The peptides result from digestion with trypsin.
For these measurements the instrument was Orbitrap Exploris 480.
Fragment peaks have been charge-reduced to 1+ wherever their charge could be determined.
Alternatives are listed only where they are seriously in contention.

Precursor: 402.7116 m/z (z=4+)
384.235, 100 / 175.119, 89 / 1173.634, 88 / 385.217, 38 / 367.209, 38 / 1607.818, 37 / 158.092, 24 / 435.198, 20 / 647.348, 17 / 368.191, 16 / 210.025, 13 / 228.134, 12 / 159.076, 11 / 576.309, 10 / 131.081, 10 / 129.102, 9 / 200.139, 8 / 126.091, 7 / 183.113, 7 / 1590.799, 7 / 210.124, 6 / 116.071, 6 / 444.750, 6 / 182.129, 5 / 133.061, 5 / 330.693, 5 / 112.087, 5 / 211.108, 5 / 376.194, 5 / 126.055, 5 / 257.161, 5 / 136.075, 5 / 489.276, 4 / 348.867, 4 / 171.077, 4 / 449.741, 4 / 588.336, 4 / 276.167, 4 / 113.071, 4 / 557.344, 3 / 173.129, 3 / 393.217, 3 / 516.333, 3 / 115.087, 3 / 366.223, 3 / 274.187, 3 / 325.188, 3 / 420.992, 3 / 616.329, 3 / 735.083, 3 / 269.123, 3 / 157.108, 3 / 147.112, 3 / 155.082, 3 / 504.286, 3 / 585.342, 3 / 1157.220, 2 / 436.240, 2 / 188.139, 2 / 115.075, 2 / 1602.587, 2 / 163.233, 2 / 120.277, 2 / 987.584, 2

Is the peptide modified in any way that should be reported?
Modifications to report: none.

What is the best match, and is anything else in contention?
  RYDERIDRVETR (confidence 0.99)

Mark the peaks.
immonium R-NH3 = 112.087, immonium Y = 136.075, y(1)-H2O = 157.108, y(1)-NH3 = 158.092, y(1) = 175.119, y(2) = 276.167, y(5)(2+) = 330.693, y(8)(3+) = 348.867, internal RID = 385.217, b(3) = 435.198, y(7)-NH3(2+) = 436.240, y(7)(2+) = 444.750, y(9) = 1173.634, precursor = 1607.818

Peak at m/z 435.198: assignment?
Assignment for m/z 435.198: b(3), i.e. the first 3 residues (RYD), charge 1+.